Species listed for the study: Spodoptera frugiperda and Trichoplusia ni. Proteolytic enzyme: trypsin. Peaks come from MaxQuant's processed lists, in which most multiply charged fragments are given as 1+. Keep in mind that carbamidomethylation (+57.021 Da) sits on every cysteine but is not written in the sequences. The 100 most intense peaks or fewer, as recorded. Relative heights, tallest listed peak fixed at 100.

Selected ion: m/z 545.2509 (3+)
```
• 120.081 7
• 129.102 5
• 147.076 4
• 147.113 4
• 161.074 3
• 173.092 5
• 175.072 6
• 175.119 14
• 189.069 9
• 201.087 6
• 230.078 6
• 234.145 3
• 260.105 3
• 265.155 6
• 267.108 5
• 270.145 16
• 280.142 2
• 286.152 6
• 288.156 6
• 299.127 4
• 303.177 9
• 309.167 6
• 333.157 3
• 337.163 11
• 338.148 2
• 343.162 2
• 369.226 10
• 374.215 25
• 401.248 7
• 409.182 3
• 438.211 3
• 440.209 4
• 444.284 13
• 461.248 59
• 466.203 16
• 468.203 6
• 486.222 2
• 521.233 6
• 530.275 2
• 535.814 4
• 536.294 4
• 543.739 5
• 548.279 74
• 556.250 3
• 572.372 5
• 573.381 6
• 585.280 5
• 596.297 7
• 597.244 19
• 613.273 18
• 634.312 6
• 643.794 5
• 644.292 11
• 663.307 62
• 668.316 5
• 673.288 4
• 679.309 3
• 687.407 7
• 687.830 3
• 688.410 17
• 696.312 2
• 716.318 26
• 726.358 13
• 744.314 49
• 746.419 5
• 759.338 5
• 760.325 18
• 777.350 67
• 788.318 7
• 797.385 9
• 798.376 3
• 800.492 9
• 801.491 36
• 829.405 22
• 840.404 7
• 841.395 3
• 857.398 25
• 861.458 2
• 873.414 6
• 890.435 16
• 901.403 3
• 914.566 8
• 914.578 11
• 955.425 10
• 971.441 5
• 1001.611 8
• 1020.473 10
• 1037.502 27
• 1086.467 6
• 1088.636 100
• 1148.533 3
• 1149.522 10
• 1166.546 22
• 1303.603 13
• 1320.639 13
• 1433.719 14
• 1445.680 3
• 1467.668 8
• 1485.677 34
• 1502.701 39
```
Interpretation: MGAAHEFLNDSSAQR
Probability correct: 99%
Precursor mass error: -0.4 ppm; Explained intensity: 61%; Precursor neutral mass: 1632.731 Da; Stretches of unproven order: none
Peak identities:
immonium F	120.081
internal-SS-CO	147.076
a2	161.074
internal-SS	175.072
y1	175.119
b2	189.069
internal-ND	230.078
b3	260.105
internal-HE	267.108
internal-AAH	280.142
y2-NH3	286.152
b6^2	299.127
y2	303.177
internal-GAAH	337.163
internal-AHE	338.148
internal-LND	343.162
y3	374.215
internal-AAHE	409.182
a5	440.209
y4	461.248
b5	468.203
b9^2	486.222
y5	548.279
b6	597.244
y11-NH3^2	643.794
y6	663.307
y12-NH3^2	679.309
y12^2	687.830
a7	716.318
b7	744.314
y7-H2O	759.338
y7-NH3	760.325
y7	777.350
a8	829.405
b8	857.398
y8-NH3	873.414
y8	890.435
b9	971.441
y9-NH3	1020.473
y9	1037.502
b10	1086.467
y10-H2O	1148.533
y10-NH3	1149.522
y10	1166.546
y11	1303.603
y13	1445.680
y14-NH3	1485.677
y14	1502.701